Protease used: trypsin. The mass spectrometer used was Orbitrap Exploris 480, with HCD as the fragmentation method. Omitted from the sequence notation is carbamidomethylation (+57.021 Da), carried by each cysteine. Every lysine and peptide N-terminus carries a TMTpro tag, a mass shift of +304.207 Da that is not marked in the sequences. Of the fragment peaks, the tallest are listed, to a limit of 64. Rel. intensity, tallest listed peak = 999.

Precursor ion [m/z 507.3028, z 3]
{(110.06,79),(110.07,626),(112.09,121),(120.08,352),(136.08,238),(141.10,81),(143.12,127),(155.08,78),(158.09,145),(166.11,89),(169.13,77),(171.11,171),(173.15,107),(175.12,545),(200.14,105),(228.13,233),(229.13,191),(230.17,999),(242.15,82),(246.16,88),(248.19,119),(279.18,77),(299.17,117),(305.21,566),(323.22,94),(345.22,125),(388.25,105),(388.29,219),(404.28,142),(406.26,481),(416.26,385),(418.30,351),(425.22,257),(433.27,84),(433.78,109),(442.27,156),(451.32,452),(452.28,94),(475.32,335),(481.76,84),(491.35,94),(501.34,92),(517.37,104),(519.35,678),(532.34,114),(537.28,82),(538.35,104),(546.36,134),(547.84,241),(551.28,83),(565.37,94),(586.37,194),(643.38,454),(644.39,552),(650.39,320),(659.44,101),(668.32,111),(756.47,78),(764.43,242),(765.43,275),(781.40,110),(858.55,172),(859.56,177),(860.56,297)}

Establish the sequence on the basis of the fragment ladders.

The 3+ precursor at m/z 507.3028 corresponds to a neutral mass of 1518.887 Da.

y ions, from the C-terminus, starting at water plus a proton (19.018):
y1 175.12: +156.10 = R
y2 246.16: +71.04 = A
y3 345.22: +99.06 = V
y4 416.26: +71.04 = A
y6 586.37: +170.11 = a gap that fits A + V, or G + L/I (order open)
y7 643.38: +57.01 = G
y8 756.47: +113.09 = L/I
From the last y ion up to MH+: 763.42 = a gap, left open

b ladder, read from the N-terminal end, beginning with a proton (1.007):
b1 406.26: +405.25 = T with the terminal +304.21
b2 519.35: +113.09 = L/I
b3 650.39: +131.04 = M
b4 764.43: +114.04 = N

That gives TLMNLG(170.11 Da)AVAR; these steps do not settle the rest. L = Leu or Ile.

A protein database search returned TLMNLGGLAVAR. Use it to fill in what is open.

GL accounts for the 170.11 gap (calc. 170.106).
Its calculated mass is 1518.888 Da, and the precursor gives 1518.887.

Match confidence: 99%
What each peak is: 112.09: R-17 immonium | 158.09: y1-17 | 175.12: y1 | 228.13: internal LGG | 229.13: y2-17 | 242.15: internal GLA | 246.16: y2 | 299.17: internal GGLA | 305.21: tag ion | 345.22: y3 | 406.26: b1 | 416.26: y4 | 491.35: a2 | 501.34: b2-18 | 519.35: b2 | 586.37: y6 | 643.38: y7 | 650.39: b3 | 756.47: y8 | 764.43: b4